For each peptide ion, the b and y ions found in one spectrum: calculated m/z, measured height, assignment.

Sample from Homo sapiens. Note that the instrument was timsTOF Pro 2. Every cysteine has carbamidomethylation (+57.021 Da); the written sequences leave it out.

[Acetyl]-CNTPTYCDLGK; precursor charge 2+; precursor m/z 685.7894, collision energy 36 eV
mz 317.091, ab 71, label b2
mz 317.218, ab 45, label y3
mz 418.139, ab 57, label b3
mz 432.245, ab 59, label y4
mz 592.276, ab 87, label y5
mz 755.339, ab 25, label y6
mz 779.303, ab 44, label b6
mz 856.387, ab 33, label y7
mz 953.440, ab 100, label y8
mz 1054.487, ab 46, label y9
mz 1167.445, ab 34, label b9
mz 1168.530, ab 49, label y10

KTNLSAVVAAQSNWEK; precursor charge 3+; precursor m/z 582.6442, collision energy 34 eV
mz 276.155, ab 53, label y2
mz 407.245, ab 70, label b8++
mz 457.277, ab 43, label b4
mz 462.235, ab 47, label y3
mz 467.225, ab 49, label y8++
mz 478.282, ab 85, label b10++
mz 544.309, ab 74, label b5
mz 576.278, ab 35, label y4
mz 615.346, ab 58, label b6
mz 663.310, ab 89, label y5
mz 714.414, ab 52, label b7
mz 791.368, ab 42, label y6
mz 809.415, ab 10, label y15++
mz 813.483, ab 49, label b8
mz 862.405, ab 50, label y7
mz 884.520, ab 32, label b9
mz 933.442, ab 100, label y8
mz 955.557, ab 27, label b10
mz 1032.511, ab 36, label y9

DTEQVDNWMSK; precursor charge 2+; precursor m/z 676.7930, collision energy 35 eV
mz 217.082, ab 16, label b2
mz 234.145, ab 39, label y2
mz 346.124, ab 27, label b3
mz 365.185, ab 27, label y3
mz 474.183, ab 16, label b4
mz 551.265, ab 28, label y4
mz 573.251, ab 14, label b5
mz 665.308, ab 36, label y5
mz 688.278, ab 4, label b6
mz 780.334, ab 100, label y6
mz 879.403, ab 29, label y7
mz 988.401, ab 27, label b8
mz 1007.461, ab 38, label y8
mz 1136.504, ab 18, label y9

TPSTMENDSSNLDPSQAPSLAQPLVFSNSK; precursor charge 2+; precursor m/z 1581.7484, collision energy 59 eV
mz 582.288, ab 100, label y5
mz 681.357, ab 71, label y6
mz 761.313, ab 49, label b7
mz 891.493, ab 47, label y8
mz 1019.552, ab 69, label y9
mz 1392.558, ab 92, label b13

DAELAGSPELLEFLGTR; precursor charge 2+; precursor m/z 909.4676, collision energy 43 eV
mz 276.167, ab 47, label y2
mz 316.114, ab 76, label b3
mz 333.188, ab 71, label y3
mz 429.198, ab 100, label b4
mz 446.272, ab 45, label y4
mz 500.235, ab 92, label b5
mz 557.257, ab 43, label b6
mz 593.341, ab 57, label y5
mz 644.289, ab 50, label b7
mz 722.383, ab 46, label y6
mz 835.467, ab 28, label y7
mz 948.551, ab 19, label y8
mz 1077.594, ab 5, label y9
mz 1174.647, ab 45, label y10
mz 1225.595, ab 4, label b12
mz 1261.679, ab 27, label y11
mz 1318.700, ab 50, label y12
mz 1389.737, ab 13, label y13

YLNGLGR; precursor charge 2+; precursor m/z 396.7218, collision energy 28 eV
mz 277.155, ab 17, label b2
mz 345.224, ab 23, label y3
mz 402.246, ab 5, label y4
mz 516.289, ab 100, label y5
mz 629.373, ab 94, label y6

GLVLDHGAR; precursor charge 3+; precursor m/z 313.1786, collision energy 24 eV
mz 220.622, ab 31, label y4++
mz 246.156, ab 14, label y2
mz 278.135, ab 32, label y5++
mz 303.178, ab 23, label y3
mz 334.677, ab 25, label y6++
mz 384.212, ab 25, label y7++
mz 440.236, ab 55, label y4
mz 555.263, ab 100, label y5
mz 668.347, ab 47, label y6
mz 692.373, ab 10, label b7

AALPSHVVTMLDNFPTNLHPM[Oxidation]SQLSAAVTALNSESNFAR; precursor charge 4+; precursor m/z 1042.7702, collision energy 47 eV
mz 393.224, ab 62, label y3
mz 507.267, ab 34, label y4
mz 519.254, ab 73, label y9++
mz 594.299, ab 78, label y5
mz 605.297, ab 59, label y11++
mz 675.348, ab 49, label b13++
mz 676.378, ab 27, label b7
mz 723.342, ab 66, label y6
mz 748.882, ab 75, label b14++
mz 775.446, ab 33, label b8
mz 797.408, ab 57, label b15++
mz 810.374, ab 100, label y7
mz 876.494, ab 39, label b9
mz 924.417, ab 82, label y8
mz 961.496, ab 75, label b18++
mz 1037.501, ab 65, label y9
mz 1108.538, ab 41, label y10
mz 1120.618, ab 12, label b11
mz 1209.586, ab 60, label y11
mz 1235.645, ab 29, label b12
mz 1288.132, ab 54, label y24++
mz 1308.654, ab 50, label y12
mz 1336.658, ab 72, label y25++
mz 1349.688, ab 24, label b13
mz 1379.691, ab 35, label y13
mz 1395.191, ab 36, label b26++
mz 1430.710, ab 14, label b27++
mz 1450.729, ab 19, label y14
mz 1480.244, ab 6, label b28++
mz 1496.757, ab 14, label b14

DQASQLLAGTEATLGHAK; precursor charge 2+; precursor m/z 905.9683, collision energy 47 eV
mz 244.093, ab 41, label b2
mz 315.130, ab 88, label b3
mz 355.209, ab 48, label y3
mz 402.162, ab 13, label b4
mz 412.230, ab 29, label y4
mz 525.314, ab 44, label y5
mz 530.221, ab 35, label b5
mz 626.362, ab 50, label y6
mz 643.305, ab 48, label b6
mz 697.399, ab 58, label y7
mz 756.389, ab 100, label b7
mz 826.442, ab 28, label y8
mz 827.426, ab 22, label b8
mz 884.447, ab 66, label b9
mz 927.489, ab 35, label y9
mz 984.511, ab 38, label y10
mz 985.495, ab 48, label b10
mz 1055.548, ab 89, label y11
mz 1168.632, ab 36, label y12
mz 1281.716, ab 23, label y13
mz 1567.844, ab 26, label y16